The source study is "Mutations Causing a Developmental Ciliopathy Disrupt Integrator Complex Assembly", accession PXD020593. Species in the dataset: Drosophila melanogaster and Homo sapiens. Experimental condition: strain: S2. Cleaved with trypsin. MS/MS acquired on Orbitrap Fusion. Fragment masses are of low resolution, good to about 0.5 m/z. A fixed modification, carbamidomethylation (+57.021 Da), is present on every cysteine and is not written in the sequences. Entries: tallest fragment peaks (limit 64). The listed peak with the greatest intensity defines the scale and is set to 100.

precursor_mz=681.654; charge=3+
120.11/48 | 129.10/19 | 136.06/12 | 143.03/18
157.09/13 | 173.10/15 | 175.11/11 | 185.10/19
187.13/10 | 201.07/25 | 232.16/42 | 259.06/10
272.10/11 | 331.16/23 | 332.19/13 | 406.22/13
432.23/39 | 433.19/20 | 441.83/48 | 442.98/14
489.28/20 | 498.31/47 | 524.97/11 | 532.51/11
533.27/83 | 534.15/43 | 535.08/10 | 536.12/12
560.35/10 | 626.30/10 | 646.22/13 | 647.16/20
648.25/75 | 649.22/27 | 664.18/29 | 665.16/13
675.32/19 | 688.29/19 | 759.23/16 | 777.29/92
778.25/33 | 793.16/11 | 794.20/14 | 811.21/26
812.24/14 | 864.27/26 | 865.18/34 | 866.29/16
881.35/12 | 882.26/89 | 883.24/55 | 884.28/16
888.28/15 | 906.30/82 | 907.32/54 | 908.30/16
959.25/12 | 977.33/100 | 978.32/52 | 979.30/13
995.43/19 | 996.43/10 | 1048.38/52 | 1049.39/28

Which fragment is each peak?
F immonium: 120.11
y1: 175.11
y2: 232.16
b2-NH3: 259.06
y3: 331.16
y4: 432.23
y9 2+: 489.28
b8 2+: 498.31
y10 2+ or b9-H2O 2+: 524.97
y5: 533.27
b10-H2O 2+: 560.35
b5-H2O: 646.22
b5-NH3: 647.16
y6: 648.25
y6 13C: 649.22
b5: 664.18
b5 13C: 665.16
y7-H2O: 759.23
y7: 777.29
y7 13C: 778.25
b6-H2O: 793.16
b6-NH3: 794.20
b6: 811.21
b6 13C: 812.24
b7-H2O: 864.27
b7: 882.26
b7 13C: 883.24
y8-H2O: 888.28
y8: 906.30
y8 13C: 907.32
y9: 977.33
y9 13C: 978.32
b8: 995.43
b8 13C: 996.43
y10: 1048.38
y10 13C: 1049.39

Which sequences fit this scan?
QFCDLFALAAEEDTTVGR, probability 0.99

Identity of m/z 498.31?
m/z 498.31 is due to b8 2+, that is, the first 8 residues (QFCDLFAL), charge 2+.